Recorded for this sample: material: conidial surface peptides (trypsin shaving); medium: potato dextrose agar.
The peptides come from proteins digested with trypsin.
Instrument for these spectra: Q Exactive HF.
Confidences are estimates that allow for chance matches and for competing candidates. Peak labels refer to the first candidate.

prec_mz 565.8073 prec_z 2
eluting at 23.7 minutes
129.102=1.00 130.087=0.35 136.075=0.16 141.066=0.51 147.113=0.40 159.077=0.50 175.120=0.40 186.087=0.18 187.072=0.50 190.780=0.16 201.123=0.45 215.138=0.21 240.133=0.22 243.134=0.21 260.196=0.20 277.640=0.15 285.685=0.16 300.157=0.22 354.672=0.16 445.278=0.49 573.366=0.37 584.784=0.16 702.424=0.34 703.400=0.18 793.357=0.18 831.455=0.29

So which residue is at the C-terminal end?
It is lysine (K).

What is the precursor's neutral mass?
Mass (neutral) 1129.600 Da, computed as (m/z − 1.00728) × 2.

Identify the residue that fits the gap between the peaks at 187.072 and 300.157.
The interval measures 113.085 and matches leucine or isoleucine (L/I), residue mass 113.084.

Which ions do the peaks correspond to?
147.11 [y1 +K] | 260.20 [y2 +I] | 445.28 [y4 +GQ] | 573.37 [y5 +K] | 702.42 [y6 +E] | 831.46 [y7 +E] | 187.07 [b2 +AD] | 300.16 [b3 +L] | 129.10 [y1-H2O] | 130.09 [y1-NH3] | 159.08 [a2] | 186.09 [int GQ] | 215.14 [int LE-CO] | 243.13 [int LE]

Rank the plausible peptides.
ADLEEKGQIK (confidence 99%)

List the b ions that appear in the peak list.
b2 and b3.

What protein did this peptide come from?
WD40 domain protein (ABL_01619, A0A100I8V0, Aspergillus niger), residues 607 to 616; number of other genes with the same peptide: 6.